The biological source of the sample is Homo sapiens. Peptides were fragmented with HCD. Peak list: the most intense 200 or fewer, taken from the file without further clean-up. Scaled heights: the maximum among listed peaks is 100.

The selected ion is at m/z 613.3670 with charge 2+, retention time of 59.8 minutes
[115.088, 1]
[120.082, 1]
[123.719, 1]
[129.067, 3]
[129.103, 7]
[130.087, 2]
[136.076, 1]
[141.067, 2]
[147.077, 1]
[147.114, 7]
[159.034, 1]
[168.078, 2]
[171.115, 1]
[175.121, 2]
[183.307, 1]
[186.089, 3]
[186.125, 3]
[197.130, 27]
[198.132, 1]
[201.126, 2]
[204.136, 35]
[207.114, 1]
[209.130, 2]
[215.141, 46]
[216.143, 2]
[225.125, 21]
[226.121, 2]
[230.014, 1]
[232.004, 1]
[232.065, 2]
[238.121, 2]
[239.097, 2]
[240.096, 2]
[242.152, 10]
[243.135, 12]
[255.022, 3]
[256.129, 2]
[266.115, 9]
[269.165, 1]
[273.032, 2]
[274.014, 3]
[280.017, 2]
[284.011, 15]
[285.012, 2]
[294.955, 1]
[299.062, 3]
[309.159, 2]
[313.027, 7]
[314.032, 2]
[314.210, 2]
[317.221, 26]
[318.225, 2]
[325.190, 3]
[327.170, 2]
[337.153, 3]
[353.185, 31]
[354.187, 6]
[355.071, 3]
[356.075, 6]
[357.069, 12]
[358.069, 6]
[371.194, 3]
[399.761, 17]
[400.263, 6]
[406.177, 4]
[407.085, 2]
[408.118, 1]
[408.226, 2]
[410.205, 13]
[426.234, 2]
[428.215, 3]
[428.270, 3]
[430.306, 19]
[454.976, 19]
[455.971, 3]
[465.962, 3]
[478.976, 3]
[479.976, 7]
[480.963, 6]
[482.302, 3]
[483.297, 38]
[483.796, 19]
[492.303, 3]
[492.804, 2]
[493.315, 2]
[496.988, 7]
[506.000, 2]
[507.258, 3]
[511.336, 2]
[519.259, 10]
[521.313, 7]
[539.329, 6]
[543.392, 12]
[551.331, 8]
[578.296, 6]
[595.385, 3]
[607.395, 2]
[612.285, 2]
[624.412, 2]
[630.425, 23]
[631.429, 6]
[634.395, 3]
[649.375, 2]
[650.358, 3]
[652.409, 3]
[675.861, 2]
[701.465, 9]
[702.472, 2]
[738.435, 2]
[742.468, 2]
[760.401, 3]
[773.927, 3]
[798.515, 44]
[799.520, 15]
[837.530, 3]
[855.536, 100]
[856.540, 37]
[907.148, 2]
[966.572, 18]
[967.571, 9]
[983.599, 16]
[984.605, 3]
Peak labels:
| m/z | ion |
|---|---|
| 147.114 | y1 +K |
| 204.136 | y2 +G |
| 317.221 | y3 +L |
| 430.306 | y4 +L |
| 543.392 | y5 +L |
| 630.425 | y6 +S |
| 701.465 | y7 +A |
| 798.515 | y8 +P |
| 399.761 | y8 2+ |
| 855.536 | y9 +G |
| 428.270 | y9 2+ |
| 983.599 | y10 +Q |
| 492.303 | y10 2+ |
| 243.135 | b2 +EL |
| 371.194 | b3 +Q |
| 428.215 | b4 +G |
| 129.103 | y1-H2O |
| 130.087 | y1-NH3 |
| 186.125 | y2-H2O |
| 837.530 | y9-H2O |
| 966.572 | y10-NH3 |
| 483.297 | y10-H2O 2+ |
| 225.125 | b2-H2O |
| 353.185 | b3-H2O |
| 410.205 | b4-H2O |
| 507.258 | b5-H2O |
| 578.296 | b6-H2O |
| 215.141 | a2 |
| 171.115 | LG internal |
| 186.089 | QG internal |
| 201.126 | SL internal |
| 226.121 | GPA internal |
| 238.121 | PAS-H2O internal |
| 242.152 | LQ internal |
| 256.129 | PAS internal |
| 314.210 | SLL internal |
| 482.302 | PASLL internal |
| 595.385 | PASLLL internal |
| 216.143 | a2 isotope |
| 318.225 | y3 isotope |
| 354.187 | b3-H2O isotope |
| 400.263 | y8 2+ isotope |
| 483.796 | y10-H2O 2+ isotope |
| 492.804 | y10 2+ isotope |
| 631.429 | y6 isotope |
| 702.472 | y7 isotope |
| 799.520 | y8 isotope |
| 856.540 | y9 isotope |
| 967.571 | y10-NH3 isotope |
| 984.605 | y10 isotope |
First choice: ELQGPASLLLGK
Certainty: high, 99%
Modified residues: none
Calculated monoisotopic mass: 1224.7078 Da
Error: +9.5 ppm
Matched intensity: 71%
Taxon: Homo sapiens
Observed mass: 1224.719 Da